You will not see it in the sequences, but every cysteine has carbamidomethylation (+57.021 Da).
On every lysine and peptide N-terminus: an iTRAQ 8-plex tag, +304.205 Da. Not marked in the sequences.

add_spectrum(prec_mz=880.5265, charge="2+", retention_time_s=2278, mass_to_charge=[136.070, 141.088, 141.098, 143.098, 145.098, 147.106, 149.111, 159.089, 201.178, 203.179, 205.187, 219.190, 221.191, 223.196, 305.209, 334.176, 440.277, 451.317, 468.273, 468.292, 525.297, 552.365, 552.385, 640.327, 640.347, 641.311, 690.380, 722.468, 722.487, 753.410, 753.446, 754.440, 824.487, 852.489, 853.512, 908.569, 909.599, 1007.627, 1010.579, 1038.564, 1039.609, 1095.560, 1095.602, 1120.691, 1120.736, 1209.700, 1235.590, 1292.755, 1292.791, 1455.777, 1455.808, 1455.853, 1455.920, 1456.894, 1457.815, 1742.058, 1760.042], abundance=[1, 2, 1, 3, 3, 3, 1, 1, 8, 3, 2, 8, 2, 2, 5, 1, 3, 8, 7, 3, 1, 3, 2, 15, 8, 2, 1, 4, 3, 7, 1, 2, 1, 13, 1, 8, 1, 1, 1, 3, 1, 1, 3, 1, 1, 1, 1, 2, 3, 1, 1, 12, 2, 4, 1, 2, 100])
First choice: YGDLVWGLTK (confidence 99%)
Theoretical neutral mass: 1759.0130 Da
Error: +14.5 ppm
Matched intensity: 28%
Cleavages seen: 9 of 9
Ion assignments: 640.327 [b3] | 852.489 [b5] | 451.317 [y1] | 908.569 [y5] | 753.410 [b4] | 468.273 [b1] | 722.468 [y4] | 552.365 [y2] | 1038.564 [b6] | 440.277 [a1] | 1292.755 [y9] | 525.297 [b2] | 159.089 [immonium W] | 824.487 [a5] | 1007.627 [y6] | 1120.691 [y7] | 1095.560 [b7]

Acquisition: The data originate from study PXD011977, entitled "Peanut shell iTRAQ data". Sample: Arachis hypogaea. The proteins underwent trypsin digestion. Instrument of acquisition: TripleTOF 5600.